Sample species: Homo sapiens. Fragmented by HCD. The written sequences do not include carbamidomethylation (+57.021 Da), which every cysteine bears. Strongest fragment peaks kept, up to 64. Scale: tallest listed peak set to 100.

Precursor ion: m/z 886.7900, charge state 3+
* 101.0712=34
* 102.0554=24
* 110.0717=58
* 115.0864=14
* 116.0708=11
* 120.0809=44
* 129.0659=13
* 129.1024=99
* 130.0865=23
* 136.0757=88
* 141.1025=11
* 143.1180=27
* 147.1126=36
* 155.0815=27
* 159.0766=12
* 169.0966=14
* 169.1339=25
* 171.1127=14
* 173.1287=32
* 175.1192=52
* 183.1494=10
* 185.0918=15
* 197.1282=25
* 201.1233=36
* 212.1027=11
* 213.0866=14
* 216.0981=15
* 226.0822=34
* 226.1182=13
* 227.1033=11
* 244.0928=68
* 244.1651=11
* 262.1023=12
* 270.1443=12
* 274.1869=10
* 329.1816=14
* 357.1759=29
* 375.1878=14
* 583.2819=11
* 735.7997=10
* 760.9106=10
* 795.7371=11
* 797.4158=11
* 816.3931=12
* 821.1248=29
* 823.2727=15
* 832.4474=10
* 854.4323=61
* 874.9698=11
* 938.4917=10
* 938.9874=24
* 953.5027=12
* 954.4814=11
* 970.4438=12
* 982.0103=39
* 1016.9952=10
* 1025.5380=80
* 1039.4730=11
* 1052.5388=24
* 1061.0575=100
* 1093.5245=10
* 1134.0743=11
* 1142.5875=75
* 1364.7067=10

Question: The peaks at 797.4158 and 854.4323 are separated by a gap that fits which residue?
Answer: With a residue mass of 57.0215, glycine (G) matches the gap of 57.0165.

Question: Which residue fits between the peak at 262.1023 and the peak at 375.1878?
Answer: The gap is 113.0855, which matches leucine or isoleucine (L/I), residue mass 113.0841.

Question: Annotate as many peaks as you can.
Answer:
- 175.1192: y1
- 583.2819: y5
- 797.4158: y7
- 854.4323: y8
- 953.5027: y9
- 1364.7067: y13
- 760.9106: y14++
- 938.4917: y17++
- 982.0103: y18++
- 1025.5380: y19++
- 1061.0575: y20++
- 1142.5875: y21++
- 262.1023: b3
- 375.1878: b4
- 1052.5388: y20-NH3++
- 1134.0743: y21-NH3++
- 244.0928: b3-H2O
- 357.1759: b4-H2O
- 143.1180: GI-CO internal
- 159.0766: AS internal
- 171.1127: GI internal
- 173.1287: SL-CO internal
- 201.1233: SL internal
- 212.1027: PN internal
- 216.0981: SQ internal
- 329.1816: SQL internal
- 101.0712: Q immonium
- 136.0757: Y immonium

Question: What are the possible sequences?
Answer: SSSLYASSQLNRPNSLVGITSAYSR - near certain

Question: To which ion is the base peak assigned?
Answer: That peak, m/z 1061.0575, is y20++: the last 20 residues (ASSQLNRPNSLVGITSAYSR), charge 2+.

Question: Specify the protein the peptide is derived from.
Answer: Protein phosphatase 1 regulatory subunit 12A (PPP1R12A, O14974), residues 788 to 812.

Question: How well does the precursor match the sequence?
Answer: Error in ppm: +2.7 (calculated m/z 886.7876).

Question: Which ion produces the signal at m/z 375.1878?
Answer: m/z 375.1878: b4, the first 4 residues (SSSL), charge 1+.